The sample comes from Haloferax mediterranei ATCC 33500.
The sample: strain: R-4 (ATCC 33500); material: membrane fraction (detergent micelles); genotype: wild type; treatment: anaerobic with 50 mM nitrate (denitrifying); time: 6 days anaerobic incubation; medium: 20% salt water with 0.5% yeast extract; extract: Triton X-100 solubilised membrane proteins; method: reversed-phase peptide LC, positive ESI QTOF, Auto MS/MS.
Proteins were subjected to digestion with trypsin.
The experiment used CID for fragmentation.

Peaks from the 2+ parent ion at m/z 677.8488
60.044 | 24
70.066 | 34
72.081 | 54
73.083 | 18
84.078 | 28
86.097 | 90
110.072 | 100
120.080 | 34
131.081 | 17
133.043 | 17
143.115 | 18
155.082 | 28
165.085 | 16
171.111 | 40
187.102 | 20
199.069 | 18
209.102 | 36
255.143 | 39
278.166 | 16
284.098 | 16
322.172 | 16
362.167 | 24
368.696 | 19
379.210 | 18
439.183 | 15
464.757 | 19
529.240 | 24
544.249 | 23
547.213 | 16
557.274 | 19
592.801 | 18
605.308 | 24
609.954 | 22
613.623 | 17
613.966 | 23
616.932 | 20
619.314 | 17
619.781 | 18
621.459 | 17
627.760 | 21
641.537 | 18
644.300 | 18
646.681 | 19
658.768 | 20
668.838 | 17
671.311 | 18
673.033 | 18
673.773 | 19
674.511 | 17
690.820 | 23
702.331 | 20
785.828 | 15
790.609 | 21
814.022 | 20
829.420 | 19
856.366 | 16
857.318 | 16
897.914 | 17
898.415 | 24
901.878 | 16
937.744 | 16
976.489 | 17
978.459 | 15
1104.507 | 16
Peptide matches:
#1 AVAHFLSGVMSHV (confidence 99%)
Mods: none; Calculated monoisotopic mass: 1353.6863 Da; Precursor mass error: -2.4 ppm; Share of listed intensity explained: 35%; Bond coverage: 6 of 12; Protein: Formimidoylglutamase (hutG, I3RB41); Position in protein: 297-309; Species: Haloferax mediterranei; Precursor neutral mass: 1353.683 Da
Ions assigned:
255.143 y(2)
829.420 y(8)
976.489 y(9)
557.274 y(10)^2
592.801 y(11)^2
171.111 b(2)
379.210 b(4)
619.314 b(12)^2
143.115 a(2)
668.838 precursor-H2O^2
60.044 immonium S
72.081 immonium V
86.097 immonium L/I
110.072 immonium H
120.080 immonium F